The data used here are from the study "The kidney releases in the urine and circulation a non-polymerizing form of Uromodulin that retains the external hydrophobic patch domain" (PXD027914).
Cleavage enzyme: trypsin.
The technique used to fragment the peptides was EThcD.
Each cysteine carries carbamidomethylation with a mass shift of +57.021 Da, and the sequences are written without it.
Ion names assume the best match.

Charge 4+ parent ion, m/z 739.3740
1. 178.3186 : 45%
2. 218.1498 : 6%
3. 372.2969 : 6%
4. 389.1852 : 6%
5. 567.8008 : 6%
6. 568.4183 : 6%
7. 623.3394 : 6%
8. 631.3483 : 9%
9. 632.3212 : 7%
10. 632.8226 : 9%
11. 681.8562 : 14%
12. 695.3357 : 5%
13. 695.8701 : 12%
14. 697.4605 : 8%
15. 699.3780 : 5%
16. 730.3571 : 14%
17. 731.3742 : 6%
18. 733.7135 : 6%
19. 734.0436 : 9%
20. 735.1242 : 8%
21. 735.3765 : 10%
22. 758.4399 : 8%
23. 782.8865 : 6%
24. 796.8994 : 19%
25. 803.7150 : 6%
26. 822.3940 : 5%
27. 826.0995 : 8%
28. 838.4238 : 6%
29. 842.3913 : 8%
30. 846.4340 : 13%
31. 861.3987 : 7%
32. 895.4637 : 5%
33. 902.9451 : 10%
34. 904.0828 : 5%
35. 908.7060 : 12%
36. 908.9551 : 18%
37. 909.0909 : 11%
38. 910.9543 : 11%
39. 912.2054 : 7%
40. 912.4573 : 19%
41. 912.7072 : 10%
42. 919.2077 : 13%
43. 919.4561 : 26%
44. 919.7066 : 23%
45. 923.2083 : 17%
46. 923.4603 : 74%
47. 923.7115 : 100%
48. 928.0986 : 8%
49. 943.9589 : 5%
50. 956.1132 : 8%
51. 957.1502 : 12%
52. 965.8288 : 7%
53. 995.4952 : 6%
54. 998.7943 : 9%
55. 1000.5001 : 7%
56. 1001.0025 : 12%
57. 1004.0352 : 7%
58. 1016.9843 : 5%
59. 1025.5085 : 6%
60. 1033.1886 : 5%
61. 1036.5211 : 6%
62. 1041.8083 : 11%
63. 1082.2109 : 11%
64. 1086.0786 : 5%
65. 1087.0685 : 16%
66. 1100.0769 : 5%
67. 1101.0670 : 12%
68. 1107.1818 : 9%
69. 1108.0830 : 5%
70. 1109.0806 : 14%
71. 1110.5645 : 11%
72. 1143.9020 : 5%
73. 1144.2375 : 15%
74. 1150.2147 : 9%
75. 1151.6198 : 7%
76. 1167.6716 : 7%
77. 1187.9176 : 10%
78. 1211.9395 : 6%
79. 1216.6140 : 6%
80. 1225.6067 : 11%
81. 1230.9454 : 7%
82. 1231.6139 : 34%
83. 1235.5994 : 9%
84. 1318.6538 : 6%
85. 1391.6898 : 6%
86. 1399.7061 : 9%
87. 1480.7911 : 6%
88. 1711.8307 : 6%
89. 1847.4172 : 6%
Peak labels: b10^2+ 567.8008, z11^2+ 623.3394, y11^2+ 631.3483, b11^2+ 632.3212, b11^2+ iso1 632.8226, b12^2+ 681.8562, y12^2+ 695.8701, b13-18^2+ 730.3571, z13^2+ 731.3742, precursor-17^4+ 735.1242, precursor-17^4+ iso1 735.3765, b14^2+ 782.8865, y14^2+ 796.8994, z15^2+ 838.4238, y15^2+ 846.4340, z16^2+ 902.9451, y16^2+ 910.9543, c10 1151.6198, z25^2+ 1391.6898, y25^2+ 1399.7061
Proposed sequence: RFAGIDVFDIEVDSESPQAFIDTVKR
Probability: 90%
Not ruled out: none
Modifications: none
Precursor error: -5.2 ppm
Matched intensity: 18%
Observed mass: 2953.467 Da